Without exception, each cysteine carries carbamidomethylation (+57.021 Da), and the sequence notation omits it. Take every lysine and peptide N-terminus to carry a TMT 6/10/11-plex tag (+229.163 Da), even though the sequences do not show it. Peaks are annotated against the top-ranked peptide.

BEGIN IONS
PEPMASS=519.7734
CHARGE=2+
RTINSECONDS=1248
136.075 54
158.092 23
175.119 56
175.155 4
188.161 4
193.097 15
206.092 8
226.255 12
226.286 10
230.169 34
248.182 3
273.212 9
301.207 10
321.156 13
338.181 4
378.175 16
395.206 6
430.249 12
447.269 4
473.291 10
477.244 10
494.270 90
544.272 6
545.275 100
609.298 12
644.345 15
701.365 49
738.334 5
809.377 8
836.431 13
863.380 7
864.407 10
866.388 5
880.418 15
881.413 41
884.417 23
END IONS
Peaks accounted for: y1 at 175.119; y2 at 338.181; y3 at 395.206; y4 at 494.270; y5 at 609.298; y6 at 738.334; b1 at 301.207; b2 at 430.249; b3 at 545.275; b4 at 644.345; b5 at 701.365; y1-NH3 at 158.092; y2-NH3 at 321.156; y3-NH3 at 378.175; y4-NH3 at 477.244; a1 at 273.212; immonium Y at 136.075; whole tag at 230.169
Possible sequences:
  AEDVGYR	0.99
Theoretical neutral mass: 1037.5345 Da; Precursor error: -2.1 ppm; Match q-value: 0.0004; Organism: Homo sapiens; Measured neutral mass: 1037.532 Da; Order not fixed by the main ion series: none

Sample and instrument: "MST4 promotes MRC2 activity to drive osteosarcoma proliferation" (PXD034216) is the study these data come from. The sample derives from Homo sapiens. Conditions of this sample: strain: SaOS-2; material: osteosarcoma cells; tmt mix: MST4 overexpression and empty vector control, three replicates each. For digestion, trypsin was used. Fragmentation by HCD; spectra measured on Orbitrap Fusion.